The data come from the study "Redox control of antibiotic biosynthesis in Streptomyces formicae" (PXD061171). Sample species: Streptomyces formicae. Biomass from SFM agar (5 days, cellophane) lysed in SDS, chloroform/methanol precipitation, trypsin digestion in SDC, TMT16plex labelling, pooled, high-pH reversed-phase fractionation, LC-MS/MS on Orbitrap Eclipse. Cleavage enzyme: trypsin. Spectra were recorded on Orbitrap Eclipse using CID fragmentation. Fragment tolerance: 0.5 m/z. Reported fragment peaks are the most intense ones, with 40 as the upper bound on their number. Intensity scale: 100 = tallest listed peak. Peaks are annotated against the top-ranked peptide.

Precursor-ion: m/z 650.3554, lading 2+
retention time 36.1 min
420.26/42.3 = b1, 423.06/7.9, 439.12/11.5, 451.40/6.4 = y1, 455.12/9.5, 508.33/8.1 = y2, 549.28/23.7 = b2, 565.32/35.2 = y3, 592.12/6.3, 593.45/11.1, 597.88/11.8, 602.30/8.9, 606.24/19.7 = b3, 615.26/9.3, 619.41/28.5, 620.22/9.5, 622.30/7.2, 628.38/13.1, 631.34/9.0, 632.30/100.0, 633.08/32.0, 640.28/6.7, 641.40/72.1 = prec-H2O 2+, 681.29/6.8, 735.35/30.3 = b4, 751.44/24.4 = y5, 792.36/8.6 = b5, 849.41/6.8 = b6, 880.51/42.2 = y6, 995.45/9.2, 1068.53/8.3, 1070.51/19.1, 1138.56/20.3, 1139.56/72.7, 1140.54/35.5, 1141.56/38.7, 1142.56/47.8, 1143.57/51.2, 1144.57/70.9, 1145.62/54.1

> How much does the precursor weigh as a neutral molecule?
1298.696 Da = 2 × (m/z − 1.00728).

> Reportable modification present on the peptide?
Yes; a TMTpro tag on the N-terminus and a TMTpro tag on K7.

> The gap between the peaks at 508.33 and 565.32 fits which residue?
Delta = 56.99; match: glycine (G) (residue mass 57.02).

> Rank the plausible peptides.
[TMTpro]-DEGEGGK[TMTpro]
Estimated confidence: firm

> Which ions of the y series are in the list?
y1, y2, y3, y5 and y6.

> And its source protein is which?
Electron transfer flavoprotein subunit beta (J4032_15525, A0ABY3WSH2), residues 243 to 249; it is shared, with other genes numbering 2.

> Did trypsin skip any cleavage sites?
Count: 0.